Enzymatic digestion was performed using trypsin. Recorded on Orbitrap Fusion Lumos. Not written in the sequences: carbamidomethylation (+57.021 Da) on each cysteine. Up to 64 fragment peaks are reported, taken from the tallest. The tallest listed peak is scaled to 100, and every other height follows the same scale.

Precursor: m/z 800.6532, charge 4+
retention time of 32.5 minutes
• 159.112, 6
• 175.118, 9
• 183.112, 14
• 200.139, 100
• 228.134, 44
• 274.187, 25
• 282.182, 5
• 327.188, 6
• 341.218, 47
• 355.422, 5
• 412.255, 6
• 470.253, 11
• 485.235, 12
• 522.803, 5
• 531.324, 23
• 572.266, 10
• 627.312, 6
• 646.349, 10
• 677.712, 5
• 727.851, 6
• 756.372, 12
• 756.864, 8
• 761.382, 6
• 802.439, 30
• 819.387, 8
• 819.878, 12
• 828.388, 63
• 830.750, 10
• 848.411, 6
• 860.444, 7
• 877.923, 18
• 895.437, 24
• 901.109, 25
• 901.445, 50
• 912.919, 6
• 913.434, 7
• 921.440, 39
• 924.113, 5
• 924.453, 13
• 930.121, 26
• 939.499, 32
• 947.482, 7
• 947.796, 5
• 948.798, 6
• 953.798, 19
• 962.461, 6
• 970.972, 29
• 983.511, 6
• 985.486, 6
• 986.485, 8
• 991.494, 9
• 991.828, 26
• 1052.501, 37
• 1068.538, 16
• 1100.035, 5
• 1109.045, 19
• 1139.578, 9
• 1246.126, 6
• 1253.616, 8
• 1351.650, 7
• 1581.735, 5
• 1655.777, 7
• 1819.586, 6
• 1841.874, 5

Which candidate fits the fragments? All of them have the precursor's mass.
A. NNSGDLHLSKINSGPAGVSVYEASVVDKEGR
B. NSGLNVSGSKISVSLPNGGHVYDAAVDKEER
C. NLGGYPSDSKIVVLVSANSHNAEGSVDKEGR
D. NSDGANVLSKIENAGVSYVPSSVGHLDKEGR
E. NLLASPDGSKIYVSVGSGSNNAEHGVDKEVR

E: NLLASPDGSKIYVSVGSGSNNAEHGVDKEVR. Series b and y, matched ions: 2 for A, 1 for B, 3 for C, 2 for D and 28 for E.

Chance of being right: 99%
Ion assignments:
y1: 175.118
y2: 274.187
y4: 531.324
y5: 646.349
y7: 802.439
y8: 939.499
y8^2: 470.253
y9: 1068.538
y10: 1139.578
y11: 1253.616
y11^2: 627.312
y13^2: 727.851
y16: 1655.777
y16^2: 828.388
y17^2: 877.923
y18: 1841.874
y18^2: 921.440
y19^2: 970.972
y20^2: 1052.501
y21^2: 1109.045
y26^3: 901.109
y27^3: 930.121
y28^3: 953.798
y29^3: 991.494
b2: 228.134
b3: 341.218
b4: 412.255
b10: 983.511
y15-NH3: 1581.735
y16-H2O^2: 819.387
y16-NH3^2: 819.878
y18-NH3^2: 912.919
y19-NH3^2: 962.461
y21-H2O^2: 1100.035
a2: 200.139
int. PDGSK: 485.235
y26^3 iso1: 901.445
y29^3 iso1: 991.828